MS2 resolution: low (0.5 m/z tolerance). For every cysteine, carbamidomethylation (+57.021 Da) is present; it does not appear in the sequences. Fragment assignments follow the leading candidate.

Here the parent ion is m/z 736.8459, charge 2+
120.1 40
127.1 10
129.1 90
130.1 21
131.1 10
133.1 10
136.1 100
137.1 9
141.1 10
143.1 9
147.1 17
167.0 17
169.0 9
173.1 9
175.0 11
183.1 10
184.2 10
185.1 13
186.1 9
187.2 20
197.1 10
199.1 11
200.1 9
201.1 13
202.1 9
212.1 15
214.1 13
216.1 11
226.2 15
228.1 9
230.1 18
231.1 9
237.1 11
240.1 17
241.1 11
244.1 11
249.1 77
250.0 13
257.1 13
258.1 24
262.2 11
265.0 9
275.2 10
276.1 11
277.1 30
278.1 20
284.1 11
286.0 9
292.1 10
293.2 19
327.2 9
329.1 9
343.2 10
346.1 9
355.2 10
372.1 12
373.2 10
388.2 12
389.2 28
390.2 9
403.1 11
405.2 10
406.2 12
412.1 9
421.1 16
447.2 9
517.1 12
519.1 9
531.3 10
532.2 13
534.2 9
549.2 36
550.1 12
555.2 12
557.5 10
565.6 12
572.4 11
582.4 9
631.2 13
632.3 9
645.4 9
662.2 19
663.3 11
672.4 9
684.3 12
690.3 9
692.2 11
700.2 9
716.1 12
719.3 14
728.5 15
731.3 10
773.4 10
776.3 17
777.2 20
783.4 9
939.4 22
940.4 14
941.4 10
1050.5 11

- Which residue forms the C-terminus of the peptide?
  K (lysine).

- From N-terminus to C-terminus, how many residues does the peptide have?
  The peptide has 11 residues.

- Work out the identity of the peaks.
  y1-18 129.1; imm(Y) 136.1; y1 147.1; a2 249.1; y2-18 257.1; y2-17 258.1; y2 275.2; b2 277.1; y3-17 372.1; b3-18 388.2; y3 389.2; y3 13C 390.2; b3 406.2; b4-17 517.1; b4 534.2; y4 549.2; y4 13C 550.1; y5 662.2; y5 13C 663.3; y6 776.3; y7 939.4; y7 13C 940.4

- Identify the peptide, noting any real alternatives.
  - IYEQYNICNQK 0.99

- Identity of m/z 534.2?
  Assignment for m/z 534.2: b4, i.e. the first 4 residues (IYEQ), charge 1+.

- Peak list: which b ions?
  b2, b3 and b4.

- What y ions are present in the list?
  y1, y2, y3, y4, y5, y6 and y7.

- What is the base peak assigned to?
  Ion: imm(Y). m/z: 136.1. Corresponds to the immonium ion of tyrosine.